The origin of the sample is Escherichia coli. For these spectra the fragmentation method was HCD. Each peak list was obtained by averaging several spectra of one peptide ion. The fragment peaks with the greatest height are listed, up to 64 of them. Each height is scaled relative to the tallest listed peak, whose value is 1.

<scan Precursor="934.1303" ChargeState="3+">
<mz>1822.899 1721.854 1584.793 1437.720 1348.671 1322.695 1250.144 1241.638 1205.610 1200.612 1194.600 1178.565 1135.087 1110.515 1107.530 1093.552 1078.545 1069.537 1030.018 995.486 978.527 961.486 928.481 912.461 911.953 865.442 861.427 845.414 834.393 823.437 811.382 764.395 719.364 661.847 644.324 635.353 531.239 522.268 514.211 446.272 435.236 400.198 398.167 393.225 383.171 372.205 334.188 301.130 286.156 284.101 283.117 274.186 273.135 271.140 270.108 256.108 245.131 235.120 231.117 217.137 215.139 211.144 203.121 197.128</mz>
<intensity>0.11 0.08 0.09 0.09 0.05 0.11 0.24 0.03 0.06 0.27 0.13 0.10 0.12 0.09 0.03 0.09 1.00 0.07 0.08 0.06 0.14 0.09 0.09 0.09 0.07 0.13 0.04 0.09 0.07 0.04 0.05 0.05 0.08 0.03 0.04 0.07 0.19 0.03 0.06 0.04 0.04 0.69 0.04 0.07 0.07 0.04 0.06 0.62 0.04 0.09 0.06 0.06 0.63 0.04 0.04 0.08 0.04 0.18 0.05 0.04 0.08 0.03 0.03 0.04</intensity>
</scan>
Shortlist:
1. N(+0.98)WVMIPHVTHFDKTDITELEAFR: 99%
Modified residues: deamidation on N1; Formula: C128H190N32O37S; Theoretical neutral mass: 2799.3690 Da; Explained intensity: 54%; Source protein: Dihydrolipoyllysine-residue acetyltransferase component of pyruvate dehydrogenase complex (aceF, P06959); Residues whose order the peaks leave open: N1-W2, V8-T9, A21-R23
Fragment matches:
| m/z | ion |
|---|---|
| 393.225 | y3 |
| 522.268 | y4 |
| 635.353 | y5 |
| 764.395 | y6 |
| 865.442 | y7 |
| 978.527 | y8 |
| 1093.552 | y9 |
| 1194.600 | y10 |
| 1322.695 | y11 |
| 661.847 | y11(2+) |
| 1437.720 | y12 |
| 719.364 | y12(2+) |
| 1584.793 | y13 |
| 1721.854 | y14 |
| 861.427 | y14(2+) |
| 961.486 | y16(2+) |
| 1030.018 | y17(2+) |
| 1078.545 | y18(2+) |
| 1135.087 | y19(2+) |
| 1200.612 | y20(2+) |
| 1250.144 | y21(2+) |
| 1069.537 | y18-18(2+) |
| 1241.638 | y21-17(2+) |
| 284.101 | b2-18 |
| 383.171 | b3-18 |
| 514.211 | b4-18 |
| 845.414 | b14-18(2+) |
| 197.128 | int IT-18 |
| 203.121 | int VM-28 |
| 211.144 | int IP |
| 215.139 | int IT |
| 217.137 | int MI-28 |
| 231.117 | int VM |
| 235.120 | int PH |
| 245.131 | int MI |
| 286.156 | int WV |
| 334.188 | int PHV |
| 435.236 | int PHVT |